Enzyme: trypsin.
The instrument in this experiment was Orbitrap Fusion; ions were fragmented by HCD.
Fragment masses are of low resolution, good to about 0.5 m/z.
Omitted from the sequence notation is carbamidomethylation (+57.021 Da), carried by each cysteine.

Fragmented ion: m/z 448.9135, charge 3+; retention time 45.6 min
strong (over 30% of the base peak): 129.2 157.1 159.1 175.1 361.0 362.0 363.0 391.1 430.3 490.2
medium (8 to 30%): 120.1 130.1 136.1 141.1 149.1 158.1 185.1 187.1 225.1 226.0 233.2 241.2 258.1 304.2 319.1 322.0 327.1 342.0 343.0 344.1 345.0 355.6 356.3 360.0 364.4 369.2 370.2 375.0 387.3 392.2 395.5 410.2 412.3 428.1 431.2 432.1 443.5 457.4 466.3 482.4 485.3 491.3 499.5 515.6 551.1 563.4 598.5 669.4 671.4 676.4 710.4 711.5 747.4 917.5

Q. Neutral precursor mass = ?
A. It is 1343.719 Da, since (m/z − 1.00728) × 3 gives that value.

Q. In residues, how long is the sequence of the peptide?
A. The peptide is 12 residues long.

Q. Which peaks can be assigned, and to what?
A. 157.1 (a2) | 159.1 (immonium W) | 175.1 (y1) | 185.1 (b2) | 304.2 (y2) | 391.1 (y3) | 392.2 (y3 iso1) | 410.2 (b4-H2O) | 428.1 (b4 or b8(2+)) | 490.2 (y4) | 491.3 (y4 iso1) | 669.4 (b7) | 676.4 (y5) | 747.4 (y6) | 917.5 (y8)

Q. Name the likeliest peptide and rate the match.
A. AIDKAVAWVSER - very strong, 99%

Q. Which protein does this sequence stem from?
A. Squalene--hopene cyclase (shc, A0A1S1NYH7), residues 261 to 272.

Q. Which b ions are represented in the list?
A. b2 and b7.

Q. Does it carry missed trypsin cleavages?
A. The missed-cleavage count is 1, with no cut after K4.

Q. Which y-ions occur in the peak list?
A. y1, y2, y3, y4, y5, y6 and y8.